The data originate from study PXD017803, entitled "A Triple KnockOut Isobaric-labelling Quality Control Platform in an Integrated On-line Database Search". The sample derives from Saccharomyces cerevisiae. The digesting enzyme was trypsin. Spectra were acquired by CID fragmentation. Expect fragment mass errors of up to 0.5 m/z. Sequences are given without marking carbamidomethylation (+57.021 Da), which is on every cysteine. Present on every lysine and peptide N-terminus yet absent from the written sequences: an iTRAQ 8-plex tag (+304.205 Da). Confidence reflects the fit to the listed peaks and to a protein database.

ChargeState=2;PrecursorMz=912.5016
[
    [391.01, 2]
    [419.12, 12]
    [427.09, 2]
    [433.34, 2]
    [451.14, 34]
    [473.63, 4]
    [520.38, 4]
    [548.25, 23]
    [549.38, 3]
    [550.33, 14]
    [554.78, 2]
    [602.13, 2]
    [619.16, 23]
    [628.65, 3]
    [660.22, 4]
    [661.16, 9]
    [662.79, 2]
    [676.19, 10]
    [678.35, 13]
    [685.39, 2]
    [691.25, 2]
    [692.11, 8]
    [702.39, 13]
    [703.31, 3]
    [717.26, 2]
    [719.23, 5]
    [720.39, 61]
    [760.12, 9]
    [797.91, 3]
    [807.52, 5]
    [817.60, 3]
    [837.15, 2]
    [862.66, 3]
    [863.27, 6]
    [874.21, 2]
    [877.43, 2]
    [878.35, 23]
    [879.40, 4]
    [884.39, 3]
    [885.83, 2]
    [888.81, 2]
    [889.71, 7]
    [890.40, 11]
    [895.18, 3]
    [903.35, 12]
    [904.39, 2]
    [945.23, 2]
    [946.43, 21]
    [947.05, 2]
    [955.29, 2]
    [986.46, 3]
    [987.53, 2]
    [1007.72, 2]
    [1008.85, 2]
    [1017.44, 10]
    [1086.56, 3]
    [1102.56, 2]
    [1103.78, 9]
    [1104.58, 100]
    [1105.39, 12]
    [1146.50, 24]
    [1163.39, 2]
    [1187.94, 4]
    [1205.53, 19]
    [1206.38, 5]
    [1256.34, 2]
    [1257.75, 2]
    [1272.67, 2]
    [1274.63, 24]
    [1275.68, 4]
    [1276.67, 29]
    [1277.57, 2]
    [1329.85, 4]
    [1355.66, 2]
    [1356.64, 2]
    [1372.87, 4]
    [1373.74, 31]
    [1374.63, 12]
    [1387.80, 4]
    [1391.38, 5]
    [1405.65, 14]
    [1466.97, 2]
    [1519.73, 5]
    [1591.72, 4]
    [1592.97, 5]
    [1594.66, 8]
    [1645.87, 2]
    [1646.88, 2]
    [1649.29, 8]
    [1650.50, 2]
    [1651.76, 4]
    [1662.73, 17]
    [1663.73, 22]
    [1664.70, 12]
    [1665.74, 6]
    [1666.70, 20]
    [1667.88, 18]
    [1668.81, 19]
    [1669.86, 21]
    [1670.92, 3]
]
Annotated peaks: y1 +K (451.14), y2 +V (550.33), y3 +Q (678.35), y4 +E (807.52), y5 +A (878.35), y7 +PE (1104.58), y8 +T (1205.53), y9 +A (1276.67), y10 +E (1405.65), b1 +N (419.12), b2 +E (548.25), b3 +A (619.16), b4 +T (720.39), b6 +PE (946.43), b7 +A (1017.44), b8 +E (1146.50), b9 +Q (1274.63), b10 +V (1373.74), y1-H2O (433.34), y7-H2O (1086.56), b4-H2O (702.39), b10-H2O (1355.66), b10-NH3 (1356.64), a2 (520.38), parent-H2O++ (903.35), b2 iso1 (549.38), y5 iso1 (879.40), y7 iso1 (1105.39), y8 iso1 (1206.38), b9 iso1 (1275.68), y9 iso1 (1277.57), b10 iso1 (1374.63)
Peptide call: NEATPEAEQVK
Confidence in the match: 0.99
Monoisotopic mass: 1822.9886 Da
Mass error: +0.0 ppm
Share of listed intensity explained: 61%
Cleavages seen: 9 of 10
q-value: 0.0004
Protein: Protein ZEO1 (ZEO1, Q08245)
Residues: 46-56
Protein's organism: Saccharomyces cerevisiae
Residues whose order the peaks leave open: P5-E6